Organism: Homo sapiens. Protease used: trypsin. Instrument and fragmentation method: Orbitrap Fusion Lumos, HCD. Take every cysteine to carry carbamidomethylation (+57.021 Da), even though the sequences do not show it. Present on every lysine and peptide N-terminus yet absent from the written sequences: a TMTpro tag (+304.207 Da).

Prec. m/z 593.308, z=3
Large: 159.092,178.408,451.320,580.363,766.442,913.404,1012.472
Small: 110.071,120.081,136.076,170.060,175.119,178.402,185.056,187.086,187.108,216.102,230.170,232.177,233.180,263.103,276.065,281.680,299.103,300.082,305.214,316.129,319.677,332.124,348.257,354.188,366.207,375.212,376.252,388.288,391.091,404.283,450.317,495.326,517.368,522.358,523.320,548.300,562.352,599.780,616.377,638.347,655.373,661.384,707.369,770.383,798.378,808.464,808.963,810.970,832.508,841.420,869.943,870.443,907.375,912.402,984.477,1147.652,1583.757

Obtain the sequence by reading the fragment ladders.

Precursor m/z = 593.308, charge = 3+, neutral mass = 1776.902 Da.

y series, read from the C-terminus, beginning at water plus a proton (19.018):
y1 451.320: +432.302 = K(+304.21)
y2 580.363: +129.043 = E
y3 766.442: +186.079 = W
Step from the final y ion to the whole peptide (MH+): 1011.47 = a gap, left open

Reading from the N-terminal end, the b series starts at a proton (1.007):
b1 376.252: +375.245 = A with the terminal +304.21
b2 523.320: +147.068 = F
b3 638.347: +115.027 = D
b4 798.378: +160.031 = C(+57.02)
b5 913.404: +115.026 = D
b6 1012.472: +99.068 = V
Gap between the last b ion and the whole peptide (MH+, less water): 747.43 = a gap, left open

Assigned peptide AFDCDVWEK, theoretical mass 1776.900 Da.

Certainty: near certain
Annotation: 451.320 (y1), 580.363 (y2), 766.442 (y3), 376.252 (b1), 523.320 (b2), 638.347 (b3), 798.378 (b4), 913.404 (b5), 1012.472 (b6), 562.352 (y2-H2O), 281.680 (y2-H2O++), 375.212 (y3-NH3++), 348.257 (a1), 495.326 (a2), 770.383 (a4), 984.477 (a6), 263.103 (FD internal), 276.065 (DC internal), 316.129 (WE internal), 391.091 (DCD internal), 120.081 (imm F), 159.092 (imm W), 305.214 (cleaved tag)